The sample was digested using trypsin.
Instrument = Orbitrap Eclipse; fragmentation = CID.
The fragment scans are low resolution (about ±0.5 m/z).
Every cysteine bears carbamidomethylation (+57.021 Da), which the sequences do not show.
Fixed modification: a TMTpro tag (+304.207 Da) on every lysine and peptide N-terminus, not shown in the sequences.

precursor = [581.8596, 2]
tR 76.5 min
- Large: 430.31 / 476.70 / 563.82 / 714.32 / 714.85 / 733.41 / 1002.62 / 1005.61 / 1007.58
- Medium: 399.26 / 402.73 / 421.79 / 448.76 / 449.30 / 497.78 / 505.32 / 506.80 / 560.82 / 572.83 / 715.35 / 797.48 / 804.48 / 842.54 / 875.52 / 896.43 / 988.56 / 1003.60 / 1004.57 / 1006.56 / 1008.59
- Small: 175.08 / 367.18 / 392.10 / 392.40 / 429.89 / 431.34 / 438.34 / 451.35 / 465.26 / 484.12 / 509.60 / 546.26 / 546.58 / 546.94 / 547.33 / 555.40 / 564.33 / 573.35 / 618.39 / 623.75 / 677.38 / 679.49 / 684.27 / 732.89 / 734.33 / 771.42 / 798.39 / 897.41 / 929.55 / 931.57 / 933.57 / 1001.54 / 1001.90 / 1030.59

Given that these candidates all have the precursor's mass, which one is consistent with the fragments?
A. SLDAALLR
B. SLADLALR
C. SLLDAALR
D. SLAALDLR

Pick C, SLLDAALR. Matching the b and y ions to the spectrum gives 6 for A, 7 for B, 10 for C and 6 for D.

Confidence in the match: 99%
Fragment assignments:
175.08 → y(1)
430.31 → y(4)
771.42 → y(7)
505.32 → b(2)
618.39 → b(3)
733.41 → b(4)
804.48 → b(5)
875.52 → b(6)
988.56 → b(7)
572.83 → prec-H2O^2
431.34 → y(4) isotope
734.33 → b(4) isotope